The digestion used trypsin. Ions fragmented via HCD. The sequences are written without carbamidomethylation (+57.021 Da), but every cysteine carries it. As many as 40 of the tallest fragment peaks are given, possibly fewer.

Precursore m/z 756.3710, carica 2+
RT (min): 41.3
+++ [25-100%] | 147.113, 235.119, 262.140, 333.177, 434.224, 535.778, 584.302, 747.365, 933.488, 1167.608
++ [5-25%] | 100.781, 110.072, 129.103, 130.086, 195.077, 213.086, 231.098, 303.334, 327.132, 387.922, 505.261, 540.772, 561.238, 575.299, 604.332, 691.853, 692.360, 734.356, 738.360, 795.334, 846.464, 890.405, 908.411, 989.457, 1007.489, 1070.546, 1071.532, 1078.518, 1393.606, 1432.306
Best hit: ETNPHSELVATADK - confident, 99%
PTMs: none
Molecular formula: C63H102N18O25
Error: +0.7 ppm
Matched intensity: 88%
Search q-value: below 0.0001
Precursor neutral mass: 1510.727 Da
Order not shown by the fragments: none
Peak identities:
110.072: H immonium
129.103: y_1-H2O
130.086: y_1-NH3
147.113: y_1
213.086: b_2-H2O
231.098: b_2
235.119: int(PH)
262.140: y_2
327.132: b_3-H2O
333.177: y_3
434.224: y_4
505.261: y_5
535.778: y_10++
561.238: b_5-H2O
575.299: y_11-H2O++
584.302: y_11++
604.332: y_6
691.853: y_13++
692.360: y_13++ iso1
747.365: prec-H2O++
795.334: b_7
846.464: y_8
890.405: b_8-H2O
908.411: b_8
933.488: y_9
989.457: b_9-H2O
1007.489: b_9
1070.546: y_10
1078.518: b_10
1167.608: y_11